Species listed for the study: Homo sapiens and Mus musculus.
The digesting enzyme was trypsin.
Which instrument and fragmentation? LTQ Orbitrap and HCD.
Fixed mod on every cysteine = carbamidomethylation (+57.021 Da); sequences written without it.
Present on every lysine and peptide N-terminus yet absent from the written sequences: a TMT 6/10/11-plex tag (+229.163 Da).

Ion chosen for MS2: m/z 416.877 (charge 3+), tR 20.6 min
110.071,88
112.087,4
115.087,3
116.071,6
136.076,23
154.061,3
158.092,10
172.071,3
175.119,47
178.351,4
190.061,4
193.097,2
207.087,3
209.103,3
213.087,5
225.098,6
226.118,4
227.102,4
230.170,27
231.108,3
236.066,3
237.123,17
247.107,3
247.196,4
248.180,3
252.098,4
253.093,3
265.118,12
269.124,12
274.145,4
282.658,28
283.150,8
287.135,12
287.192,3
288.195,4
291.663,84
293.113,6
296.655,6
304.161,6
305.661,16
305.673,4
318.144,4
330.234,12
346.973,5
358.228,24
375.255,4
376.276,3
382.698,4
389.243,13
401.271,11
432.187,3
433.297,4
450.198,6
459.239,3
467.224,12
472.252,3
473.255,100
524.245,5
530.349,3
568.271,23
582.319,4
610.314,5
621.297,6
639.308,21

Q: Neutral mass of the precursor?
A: 1247.609 Da. Working: subtract the proton mass 1.00728 from the m/z, then multiply by 3.

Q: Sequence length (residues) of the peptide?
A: 8 residues long.

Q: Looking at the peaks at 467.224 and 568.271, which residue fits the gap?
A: A gap of 101.047 fits threonine (T), residue mass 101.048.

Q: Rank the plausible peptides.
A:
* QDHATYER	99%

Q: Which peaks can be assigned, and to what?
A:
y1 +R 175.119
y2 +E 304.161
y3 +Y 467.224
y4 +T 568.271
y5 +A 639.308
b1 +Q 358.228
b2 +D 473.255
b3 +H 610.314
b3^2+ 305.661
y1-NH3 158.092
y2-NH3 287.135
y3-NH3 450.198
y5-H2O 621.297
b3-H2O^2+ 296.655
b5-H2O^2+ 382.698
a1 330.234
a3 582.319
internal-HA 209.103
internal-DH-CO 225.098
internal-TY-CO 237.123
internal-TY-H2O 247.107
internal-DH 253.093
internal-TY 265.118
internal-YE 293.113
immonium H 110.071
immonium R-NH3 112.087
immonium Y 136.076
intact tag 230.170

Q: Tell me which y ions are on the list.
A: y1, y2, y3, y4 and y5.

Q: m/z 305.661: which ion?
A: The signal at m/z 305.661 is annotated b3^2+: the first 3 residues (QDH), charge 2+.

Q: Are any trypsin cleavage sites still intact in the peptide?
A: No missed sites.